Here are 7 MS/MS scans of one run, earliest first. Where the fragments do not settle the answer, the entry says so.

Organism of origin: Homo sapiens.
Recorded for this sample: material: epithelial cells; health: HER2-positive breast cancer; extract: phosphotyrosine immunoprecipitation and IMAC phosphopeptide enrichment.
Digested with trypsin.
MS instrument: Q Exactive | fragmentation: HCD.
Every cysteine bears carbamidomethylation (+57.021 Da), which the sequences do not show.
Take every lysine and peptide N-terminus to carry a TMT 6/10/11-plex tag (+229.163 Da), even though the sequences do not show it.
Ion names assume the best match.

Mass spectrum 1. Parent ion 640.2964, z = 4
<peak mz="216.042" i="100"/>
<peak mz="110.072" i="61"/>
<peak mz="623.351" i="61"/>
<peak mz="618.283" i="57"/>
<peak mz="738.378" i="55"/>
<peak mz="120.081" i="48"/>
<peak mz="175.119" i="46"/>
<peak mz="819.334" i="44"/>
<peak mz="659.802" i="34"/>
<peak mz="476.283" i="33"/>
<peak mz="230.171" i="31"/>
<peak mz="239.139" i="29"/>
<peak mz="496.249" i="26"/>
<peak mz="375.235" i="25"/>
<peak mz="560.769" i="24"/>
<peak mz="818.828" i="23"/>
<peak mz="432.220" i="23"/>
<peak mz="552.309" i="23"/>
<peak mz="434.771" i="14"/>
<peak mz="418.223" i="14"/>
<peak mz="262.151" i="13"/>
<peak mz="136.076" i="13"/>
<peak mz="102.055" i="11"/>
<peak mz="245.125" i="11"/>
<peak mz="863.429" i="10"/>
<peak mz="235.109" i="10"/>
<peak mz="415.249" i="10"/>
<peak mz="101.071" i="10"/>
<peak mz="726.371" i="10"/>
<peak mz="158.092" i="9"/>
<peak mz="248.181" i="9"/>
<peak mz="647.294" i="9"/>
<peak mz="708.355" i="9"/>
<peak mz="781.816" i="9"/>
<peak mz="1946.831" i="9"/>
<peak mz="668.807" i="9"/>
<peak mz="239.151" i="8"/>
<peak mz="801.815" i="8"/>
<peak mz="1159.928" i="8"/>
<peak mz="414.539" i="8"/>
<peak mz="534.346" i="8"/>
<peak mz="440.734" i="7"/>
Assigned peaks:
imm. Q 101.071
imm. E 102.055
imm. H 110.072
imm. F 120.081
imm. Y 136.076
y1-NH3+ 158.092
y1+ 175.119
imm. Y(ph) 216.042
intact tag 230.171
y2-NH3+ 245.125
y2+ 262.151
y3+ 375.235
b2+ 415.249
b6++ 432.220
y4+ 476.283
b7++ 496.249
b3+ 552.309
b8++ 560.769
b9++ 618.283
y5+ 623.351
b10-H2O++ 659.802
b10++ 668.807
b5-H2O+ 708.355
b5+ 726.371
y6+ 738.378
b11-NH3++ 781.816
b12++ 818.828
b12++ isotope 819.334
b6+ 863.429
Assignment: ANHSSHQEDTY[Phospho]GALDFTLSR 90% or ANHSSHQEDT[Phospho]YGALDFTLSR 10%
PTMs: phosphorylation on Y11 | Mass error: +5.0 ppm | Intensity explained: 86% | Stretches of unproven order: A1-N2, Y11-G12, A13-L14

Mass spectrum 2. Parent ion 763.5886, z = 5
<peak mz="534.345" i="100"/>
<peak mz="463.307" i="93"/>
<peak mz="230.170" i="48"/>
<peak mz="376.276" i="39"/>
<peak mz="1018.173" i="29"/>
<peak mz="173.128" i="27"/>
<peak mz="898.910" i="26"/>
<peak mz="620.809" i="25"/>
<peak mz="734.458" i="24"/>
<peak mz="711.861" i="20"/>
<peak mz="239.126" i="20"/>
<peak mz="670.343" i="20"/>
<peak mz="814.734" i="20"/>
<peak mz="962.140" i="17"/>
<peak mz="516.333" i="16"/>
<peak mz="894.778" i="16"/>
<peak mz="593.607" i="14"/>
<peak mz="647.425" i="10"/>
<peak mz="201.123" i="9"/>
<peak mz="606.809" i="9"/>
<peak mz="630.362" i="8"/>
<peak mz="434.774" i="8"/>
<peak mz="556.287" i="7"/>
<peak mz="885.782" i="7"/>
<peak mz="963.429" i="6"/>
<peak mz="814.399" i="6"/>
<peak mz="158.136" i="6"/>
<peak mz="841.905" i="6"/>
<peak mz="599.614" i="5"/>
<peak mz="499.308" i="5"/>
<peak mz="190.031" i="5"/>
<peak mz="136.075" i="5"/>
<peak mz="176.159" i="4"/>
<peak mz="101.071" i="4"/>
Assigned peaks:
imm. Q 101.071
imm. Y 136.075
SL-CO internal 173.128
SL internal 201.123
intact tag 230.170
y1+ 376.276
b4++ 434.774
y2+ 463.307
y3-H2O+ 516.333
y3+ 534.345
b5++ 556.287
b6++ 620.809
y4+ 647.425
b7++ 670.343
b8-H3PO4++ 711.861
y5+ 734.458
b12-H3PO4++ 898.910
b13-H3PO4++ 963.429
Assignment: SKGHY[Phospho]EVT[Phospho]GSDDETGKLQGSGVSLASK 65% or SKGHY[Phospho]EVTGS[Phospho]DDETGKLQGSGVSLASK 20%

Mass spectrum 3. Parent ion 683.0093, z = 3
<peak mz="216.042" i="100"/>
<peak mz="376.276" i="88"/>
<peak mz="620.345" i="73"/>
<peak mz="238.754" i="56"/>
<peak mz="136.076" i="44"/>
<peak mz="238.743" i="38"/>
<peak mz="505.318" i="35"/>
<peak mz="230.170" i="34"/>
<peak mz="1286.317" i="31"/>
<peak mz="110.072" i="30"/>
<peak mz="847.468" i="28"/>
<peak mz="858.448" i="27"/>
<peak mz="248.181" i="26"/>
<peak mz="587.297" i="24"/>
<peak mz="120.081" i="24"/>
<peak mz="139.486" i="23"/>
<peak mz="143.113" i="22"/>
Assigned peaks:
imm. Y 136.076
imm. Y(ph) 216.042
intact tag 230.170
y1+ 376.276
y2+ 505.318
b3+ 587.297
y3+ 620.345
y6+ 847.468
b6+ 858.448
Assignment: NQDATVY[Phospho]VGGLDEK 85%
PTMs: phosphorylation on Y7 | Mass error: -0.8 ppm | Intensity explained: 64% | Stretches of unproven order: N1-D3, A4-V6, Y7-V8, G9-L11

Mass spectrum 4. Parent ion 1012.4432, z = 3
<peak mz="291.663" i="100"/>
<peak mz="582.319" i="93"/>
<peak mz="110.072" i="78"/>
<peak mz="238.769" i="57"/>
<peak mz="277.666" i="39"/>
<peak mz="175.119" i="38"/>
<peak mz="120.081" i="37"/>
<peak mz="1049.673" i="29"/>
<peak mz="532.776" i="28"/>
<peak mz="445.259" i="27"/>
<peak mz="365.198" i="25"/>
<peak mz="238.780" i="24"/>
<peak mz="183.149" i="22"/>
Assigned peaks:
imm. H 110.072
imm. F 120.081
y1+ 175.119
b3++ 291.663
b4++ 365.198
b2+ 445.259
b3+ 582.319
Assignment: SQHFFDTSVPLM[Oxidation]DDGDDNTLY[Phospho]HR 45% or SQHFFDT[Phospho]SVPLM[Oxidation]DDGDDNTLYHR 10% or SQHFFDTS[Phospho]VPLM[Oxidation]DDGDDNTLYHR 5%

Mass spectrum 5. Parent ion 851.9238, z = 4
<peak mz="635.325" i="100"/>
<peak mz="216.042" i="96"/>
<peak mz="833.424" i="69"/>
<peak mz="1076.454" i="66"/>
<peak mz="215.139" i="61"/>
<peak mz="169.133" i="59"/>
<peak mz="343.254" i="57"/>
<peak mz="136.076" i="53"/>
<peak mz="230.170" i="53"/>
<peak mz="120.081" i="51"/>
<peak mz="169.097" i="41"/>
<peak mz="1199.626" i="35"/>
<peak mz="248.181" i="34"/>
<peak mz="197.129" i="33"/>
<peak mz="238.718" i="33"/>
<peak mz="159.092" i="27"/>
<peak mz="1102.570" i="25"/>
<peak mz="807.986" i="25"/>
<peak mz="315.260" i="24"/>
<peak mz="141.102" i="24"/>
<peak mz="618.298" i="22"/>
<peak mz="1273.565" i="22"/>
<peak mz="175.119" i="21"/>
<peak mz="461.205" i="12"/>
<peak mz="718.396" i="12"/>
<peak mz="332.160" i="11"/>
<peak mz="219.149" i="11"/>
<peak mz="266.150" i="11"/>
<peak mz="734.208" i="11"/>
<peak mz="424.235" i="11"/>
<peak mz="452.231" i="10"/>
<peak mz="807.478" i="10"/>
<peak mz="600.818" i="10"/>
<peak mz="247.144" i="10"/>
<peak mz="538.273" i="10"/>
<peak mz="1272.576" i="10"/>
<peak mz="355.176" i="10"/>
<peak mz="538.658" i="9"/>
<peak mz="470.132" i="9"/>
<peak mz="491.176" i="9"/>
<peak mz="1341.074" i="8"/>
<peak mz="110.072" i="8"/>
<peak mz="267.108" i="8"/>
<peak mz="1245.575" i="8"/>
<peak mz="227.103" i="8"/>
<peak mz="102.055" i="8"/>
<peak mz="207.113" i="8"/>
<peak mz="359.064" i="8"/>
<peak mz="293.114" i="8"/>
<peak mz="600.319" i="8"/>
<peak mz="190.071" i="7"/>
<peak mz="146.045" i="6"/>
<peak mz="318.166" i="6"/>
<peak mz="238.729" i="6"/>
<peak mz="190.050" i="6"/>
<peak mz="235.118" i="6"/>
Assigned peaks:
imm. E 102.055
imm. H 110.072
imm. F 120.081
imm. Y 136.076
PA-CO internal 141.102
imm. W 159.092
PA internal 169.097
PV-CO internal 169.133
y1+ 175.119
PV internal 197.129
imm. Y(ph) 216.042
VF-CO internal 219.149
intact tag 230.170
PH internal 235.118
VF internal 247.144
PPA internal 266.150
HE internal 267.108
YE internal 293.114
a1+ 315.260
y5++ 318.166
PAY internal 332.160
b1+ 343.254
PAW internal 355.176
DY[Phospho] internal 359.064
PPAW internal 452.231
PAYE internal 461.205
PYDD internal 491.176
y4+ 538.273
y10++ 600.319
y10++ isotope 600.818
y5-NH3+ 618.298
y5+ 635.325
b4+ 718.396
PYDDY[Phospho] internal 734.208
b5+ 833.424
b6+ 1076.454
y9+ 1102.570
y10+ 1199.626
b8+ 1272.576
Assignment: IPYDDY[Phospho]PVVFLPAYENPPAWIPPHER 90%
PTMs: phosphorylation on Y6 | Mass error: +4.1 ppm | Intensity explained: 79% | Stretches of unproven order: P2-D4, P7-V8, V9-N16, P18-I21, P23-E25

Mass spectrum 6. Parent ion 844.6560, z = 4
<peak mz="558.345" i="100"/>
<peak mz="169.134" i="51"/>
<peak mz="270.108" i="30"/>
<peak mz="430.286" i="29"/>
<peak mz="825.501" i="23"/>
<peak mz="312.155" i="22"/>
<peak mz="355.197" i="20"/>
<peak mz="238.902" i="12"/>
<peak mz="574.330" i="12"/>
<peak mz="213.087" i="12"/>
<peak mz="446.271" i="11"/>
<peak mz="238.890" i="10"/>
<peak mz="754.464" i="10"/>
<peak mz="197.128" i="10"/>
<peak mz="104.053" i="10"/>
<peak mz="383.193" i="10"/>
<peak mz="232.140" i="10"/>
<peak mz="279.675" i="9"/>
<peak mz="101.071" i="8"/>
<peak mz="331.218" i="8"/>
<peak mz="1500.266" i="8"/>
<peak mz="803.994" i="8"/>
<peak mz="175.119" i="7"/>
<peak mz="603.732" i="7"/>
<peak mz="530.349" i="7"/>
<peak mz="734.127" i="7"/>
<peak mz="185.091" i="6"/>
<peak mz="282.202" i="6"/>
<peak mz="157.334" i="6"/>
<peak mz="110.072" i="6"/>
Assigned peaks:
imm. Q 101.071
imm. M 104.053
PV-CO internal 169.134
y1+ 175.119
PD-CO internal 185.091
PV internal 197.128
PD internal 213.087
y2+ 232.140
GPD internal 270.108
PVD internal 312.155
b1+ 331.218
PDGL internal 383.193
b2+ 430.286
y4+ 446.271
a3+ 530.349
b3+ 558.345
y5+ 574.330
b5+ 754.464
b6+ 825.501
Assignment: TVQPVAMGPDGLPVDASS[Phospho]VSNNY[Phospho]IQTLGR 25% or TVQPVAMGPDGLPVDAS[Phospho]SVSNNY[Phospho]IQTLGR 25% or TVQPVAMGPDGLPVDASSVS[Phospho]NNY[Phospho]IQTLGR 20% or TVQPVAMGPDGLPVDASS[Phospho]VS[Phospho]NNYIQTLGR 5%

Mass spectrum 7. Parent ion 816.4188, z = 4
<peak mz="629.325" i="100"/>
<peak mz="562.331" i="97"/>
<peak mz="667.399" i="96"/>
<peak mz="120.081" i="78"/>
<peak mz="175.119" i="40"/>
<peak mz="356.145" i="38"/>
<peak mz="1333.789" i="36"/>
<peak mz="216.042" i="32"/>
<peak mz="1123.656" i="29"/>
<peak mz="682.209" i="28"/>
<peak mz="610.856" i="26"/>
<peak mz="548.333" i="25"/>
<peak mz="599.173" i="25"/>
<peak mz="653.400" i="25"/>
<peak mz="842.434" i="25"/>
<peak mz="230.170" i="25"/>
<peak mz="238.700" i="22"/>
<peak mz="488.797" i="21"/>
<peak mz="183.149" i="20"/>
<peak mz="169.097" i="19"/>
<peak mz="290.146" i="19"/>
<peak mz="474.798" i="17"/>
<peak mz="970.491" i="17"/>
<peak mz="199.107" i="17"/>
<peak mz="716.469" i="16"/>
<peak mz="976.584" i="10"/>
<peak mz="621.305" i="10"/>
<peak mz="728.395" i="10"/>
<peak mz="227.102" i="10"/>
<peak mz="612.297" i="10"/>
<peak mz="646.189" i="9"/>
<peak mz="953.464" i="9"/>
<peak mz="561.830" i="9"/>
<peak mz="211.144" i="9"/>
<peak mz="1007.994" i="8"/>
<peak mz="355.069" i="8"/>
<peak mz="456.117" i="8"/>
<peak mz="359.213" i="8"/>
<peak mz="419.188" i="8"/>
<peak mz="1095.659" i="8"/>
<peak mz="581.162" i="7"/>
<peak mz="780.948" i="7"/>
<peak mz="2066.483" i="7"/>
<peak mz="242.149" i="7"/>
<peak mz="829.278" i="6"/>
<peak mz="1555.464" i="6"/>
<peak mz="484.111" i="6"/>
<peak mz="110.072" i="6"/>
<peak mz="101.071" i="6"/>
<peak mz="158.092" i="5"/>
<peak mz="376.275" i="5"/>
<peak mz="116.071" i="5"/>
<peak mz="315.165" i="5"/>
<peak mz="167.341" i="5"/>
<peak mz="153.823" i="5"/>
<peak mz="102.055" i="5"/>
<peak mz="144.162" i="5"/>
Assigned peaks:
imm. Q 101.071
imm. E 102.055
imm. F 120.081
y1-NH3+ 158.092
y1+ 175.119
PI-CO internal 183.149
PE-CO internal 199.107
PI internal 211.144
imm. Y(ph) 216.042
PE internal 227.102
intact tag 230.170
IQ internal 242.149
y2+ 290.146
y5++ 315.165
PEE internal 356.145
b1+ 359.213
y3+ 419.188
b4++ 488.797
b5++ 562.331
PEEY[Phospho] internal 599.173
b6++ 610.856
y5-NH3+ 612.297
y5+ 629.325
b7++ 667.399
b2+ 716.469
y6+ 728.395
y7+ 842.434
y8-NH3+ 953.464
y8+ 970.491
b4+ 976.584
b12-H2O++ 1007.994
a5+ 1095.659
b5+ 1123.656
b7+ 1333.789
Assignment: EKPYFPIPEEY[Phospho]TFIQNVPLEDR 65% or EKPYFPIPEEYT[Phospho]FIQNVPLEDR 35%